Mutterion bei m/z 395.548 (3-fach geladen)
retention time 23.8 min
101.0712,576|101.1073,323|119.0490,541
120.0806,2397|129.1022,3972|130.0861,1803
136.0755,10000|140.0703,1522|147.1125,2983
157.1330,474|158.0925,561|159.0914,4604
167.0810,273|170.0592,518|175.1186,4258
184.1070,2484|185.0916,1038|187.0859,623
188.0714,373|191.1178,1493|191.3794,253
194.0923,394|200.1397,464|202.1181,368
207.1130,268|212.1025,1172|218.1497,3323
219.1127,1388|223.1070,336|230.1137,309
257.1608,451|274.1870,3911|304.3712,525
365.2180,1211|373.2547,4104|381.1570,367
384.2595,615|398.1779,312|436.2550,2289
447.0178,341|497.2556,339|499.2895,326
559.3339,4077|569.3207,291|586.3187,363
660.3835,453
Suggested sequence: KLAADSYAFAK (prob. 99%)
Precursor neutral mass: 1183.622 Da
Peaks accounted for:
101.1073: a1
120.0806: F immonium
129.1022: y1-H2O
130.0861: y1-NH3
136.0755: Y immonium
147.1125: y1
200.1397: y2-H2O
218.1497: y2
365.2180: y3
384.2595: b4
436.2550: y4
499.2895: b5
586.3187: b6

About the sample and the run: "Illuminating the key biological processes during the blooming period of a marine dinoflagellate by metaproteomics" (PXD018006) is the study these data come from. Organism of origin: Prorocentrum donghaiense. Sample conditions: material: cells (field phytoplankton); setting: coastal sea, dinoflagellate bloom area; extract: tryptic peptides, high-pH reversed-phase fraction. The digestion used trypsin. Precursors were fragmented using HCD; instrument: Q Exactive HF.